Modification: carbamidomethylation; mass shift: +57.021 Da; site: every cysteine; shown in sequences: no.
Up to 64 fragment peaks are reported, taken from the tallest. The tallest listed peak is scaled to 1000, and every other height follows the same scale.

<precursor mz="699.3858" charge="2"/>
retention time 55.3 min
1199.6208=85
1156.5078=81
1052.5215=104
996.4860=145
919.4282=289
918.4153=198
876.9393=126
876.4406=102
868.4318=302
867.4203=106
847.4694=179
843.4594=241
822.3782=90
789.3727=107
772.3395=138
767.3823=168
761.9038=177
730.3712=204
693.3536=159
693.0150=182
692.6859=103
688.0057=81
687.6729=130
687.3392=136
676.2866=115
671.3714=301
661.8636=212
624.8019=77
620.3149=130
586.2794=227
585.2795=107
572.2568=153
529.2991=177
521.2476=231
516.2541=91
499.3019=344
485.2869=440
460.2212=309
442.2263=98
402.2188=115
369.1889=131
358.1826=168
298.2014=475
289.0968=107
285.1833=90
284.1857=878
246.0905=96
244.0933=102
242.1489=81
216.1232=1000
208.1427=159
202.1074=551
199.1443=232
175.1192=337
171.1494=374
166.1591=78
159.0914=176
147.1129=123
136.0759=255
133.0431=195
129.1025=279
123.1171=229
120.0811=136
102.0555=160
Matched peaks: Imm-E (102.0555), y1-H2O+ (129.1025), y1+ (147.1129), a2+ (171.1494), b2+ (199.1443), b4+ (442.2263), y5+ (529.2991), y7+ (730.3712), y8+ (843.4594), y11+ (1199.6208)
Suggested sequence: VVENILSNPADVK
Probability: 90%
Backbone bonds with an ion: 6 of 12 | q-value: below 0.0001 | Residues the ladder does not order: E3-N4, S7-N8, P9-V12

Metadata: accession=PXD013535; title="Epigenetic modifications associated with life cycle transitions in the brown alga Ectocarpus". This one is from Ectocarpus siliculosus. For digestion, trypsin was used. Acquired on Q Exactive HF-X with HCD.